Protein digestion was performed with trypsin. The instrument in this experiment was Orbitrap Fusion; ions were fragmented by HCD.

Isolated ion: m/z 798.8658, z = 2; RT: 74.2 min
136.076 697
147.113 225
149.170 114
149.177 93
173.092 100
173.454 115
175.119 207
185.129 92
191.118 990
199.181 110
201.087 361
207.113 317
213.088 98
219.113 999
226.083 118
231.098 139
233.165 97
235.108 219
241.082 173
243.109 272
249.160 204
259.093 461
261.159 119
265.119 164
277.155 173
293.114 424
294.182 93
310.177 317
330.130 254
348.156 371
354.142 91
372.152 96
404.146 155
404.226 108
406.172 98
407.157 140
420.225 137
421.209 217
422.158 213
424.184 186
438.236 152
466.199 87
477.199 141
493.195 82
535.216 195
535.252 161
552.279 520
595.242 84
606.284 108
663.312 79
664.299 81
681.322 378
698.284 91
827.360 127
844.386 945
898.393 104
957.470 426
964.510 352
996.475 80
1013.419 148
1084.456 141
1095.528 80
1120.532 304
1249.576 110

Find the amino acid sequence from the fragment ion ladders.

A precursor at m/z 798.8658 with charge 2+ means a neutral mass of 1595.717 Da.

y series, reading in from the C-terminus, initial value water plus a proton (19.018):
y1 147.113: +128.095 = K
y2 310.177: +163.064 = Y
y3 438.236: +128.059 = Q
y4 552.279: +114.043 = N
y5 681.322: +129.043 = E
y6 844.386: +163.064 = Y
y7 957.470: +113.084 = L/I
y8 1120.532: +163.062 = Y
y9 1249.576: +129.044 = E
What remains between the final y ion and the whole peptide (MH+)? 347.15 = an unresolved gap

Stepping through the b ions from the N-terminus, beginning from a proton (1.007):
b2 219.113: +218.106 = tentatively A + F, order unknown
b3 348.156: +129.043 = E
b4 477.199: +129.043 = E

Combined: [gap 218.106]EEYLYENQYK. These steps give only the mass of each gap. Leu and Ile weigh the same, so both are written L.

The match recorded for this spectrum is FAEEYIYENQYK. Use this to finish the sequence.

218.106 Da is FA, whose residues add up to 218.106.
Total: 1595.714 Da calculated, 1595.717 Da from the precursor.

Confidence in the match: very high
Marked peaks: 147.113 y1, 310.177 y2, 438.236 y3, 552.279 y4, 681.322 y5, 844.386 y6, 957.470 y7, 1120.532 y8, 1249.576 y9, 219.113 b2, 348.156 b3, 477.199 b4, 420.225 y3-H2O, 421.209 y3-NH3, 535.252 y4-NH3, 663.312 y5-H2O, 664.299 y5-NH3, 827.360 y6-NH3, 898.393 b7-H2O, 191.118 a2, 173.092 AE-CO internal, 201.087 AE internal, 231.098 EE-CO internal, 241.082 EE-H2O internal, 243.109 NQ internal, 249.160 YI-CO internal, 259.093 EE internal, 265.119 EY-CO internal, 277.155 YI internal, 293.114 EY internal, 330.130 AEE internal, 354.142 ENQ-H2O internal, 372.152 ENQ internal, 404.146 EEY-H2O internal, 406.172 NQY internal, 407.157 YEN internal, 422.158 EEY internal, 493.195 AEEY internal, 535.216 YENQ internal, 136.076 immonium Y